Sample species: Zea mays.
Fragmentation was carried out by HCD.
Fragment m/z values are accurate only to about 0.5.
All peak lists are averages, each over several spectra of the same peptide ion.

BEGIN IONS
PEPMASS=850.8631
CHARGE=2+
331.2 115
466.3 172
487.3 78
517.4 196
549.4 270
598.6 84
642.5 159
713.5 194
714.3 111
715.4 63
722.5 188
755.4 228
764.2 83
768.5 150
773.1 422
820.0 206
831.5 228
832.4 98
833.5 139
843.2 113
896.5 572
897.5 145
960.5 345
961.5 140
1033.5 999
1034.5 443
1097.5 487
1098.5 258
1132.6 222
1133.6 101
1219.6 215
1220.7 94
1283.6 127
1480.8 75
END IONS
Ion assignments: 466.3 (y3+); 831.5 (y6+); 960.5 (y7+); 1097.5 (y8+); 549.4 (y8++); 1283.6 (y10+); 642.5 (y10++); 722.5 (y11++); 773.1 (y12++); 487.3 (b5-H2O+); 713.5 (y11-H2O++ or a7+); 832.4 (y6+ iso1); 961.5 (y7+ iso1); 1098.5 (y8+ iso1)
Suggested sequence: GVTC[Carbamidomethyl]SVHEM[Oxidation]SMYQR, 65% or GVTC[Carbamidomethyl]SVHEMSM[Oxidation]YQR, 35%